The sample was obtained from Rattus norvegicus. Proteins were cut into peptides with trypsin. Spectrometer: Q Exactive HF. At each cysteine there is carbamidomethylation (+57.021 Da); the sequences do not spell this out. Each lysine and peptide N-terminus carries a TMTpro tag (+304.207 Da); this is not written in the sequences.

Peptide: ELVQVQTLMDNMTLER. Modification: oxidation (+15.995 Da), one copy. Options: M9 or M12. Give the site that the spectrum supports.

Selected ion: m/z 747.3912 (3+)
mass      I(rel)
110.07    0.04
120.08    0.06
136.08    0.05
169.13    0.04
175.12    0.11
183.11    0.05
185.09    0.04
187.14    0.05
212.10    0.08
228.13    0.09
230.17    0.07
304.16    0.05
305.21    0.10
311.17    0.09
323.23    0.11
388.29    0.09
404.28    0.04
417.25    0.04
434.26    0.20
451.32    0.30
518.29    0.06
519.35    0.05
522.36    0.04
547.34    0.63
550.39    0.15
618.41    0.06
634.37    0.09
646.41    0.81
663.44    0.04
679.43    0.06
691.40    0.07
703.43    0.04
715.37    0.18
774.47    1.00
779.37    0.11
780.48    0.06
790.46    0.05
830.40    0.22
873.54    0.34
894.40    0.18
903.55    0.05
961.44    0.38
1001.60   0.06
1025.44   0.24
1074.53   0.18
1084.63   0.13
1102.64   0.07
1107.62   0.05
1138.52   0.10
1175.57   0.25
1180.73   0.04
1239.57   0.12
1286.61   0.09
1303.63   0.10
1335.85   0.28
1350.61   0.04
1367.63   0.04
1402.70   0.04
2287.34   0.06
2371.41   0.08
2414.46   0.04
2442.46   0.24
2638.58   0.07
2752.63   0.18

The modification sits at M12, so the peptide is ELVQVQTLMDNM(+15.99)TLER. The modification must be on M12, not on M9, to fit y6 at 779.37 and y7 at 894.40.

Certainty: secure, 99%
Peak identities:
- y1, 175.12
- int(VQ), 228.13
- y2, 304.16
- whole tag, 305.21
- y3, 417.25
- b1, 434.26
- y4, 518.29
- a2, 519.35
- b2, 547.34
- a3, 618.41
- b3, 646.41
- y6-CH4SO, 715.37
- b4, 774.47
- y6, 779.37
- y7-CH4SO, 830.40
- b5, 873.54
- y7, 894.40
- y8-CH4SO, 961.44
- b6, 1001.60
- y8, 1025.44
- y9-CH4SO, 1074.53
- b7-H2O, 1084.63
- b7, 1102.64
- y9, 1138.52
- y10-CH4SO, 1175.57
- y10, 1239.57
- y11-CH4SO, 1303.63
- y11-NH3, 1350.61
- y11, 1367.63
- y12-CH4SO, 1402.70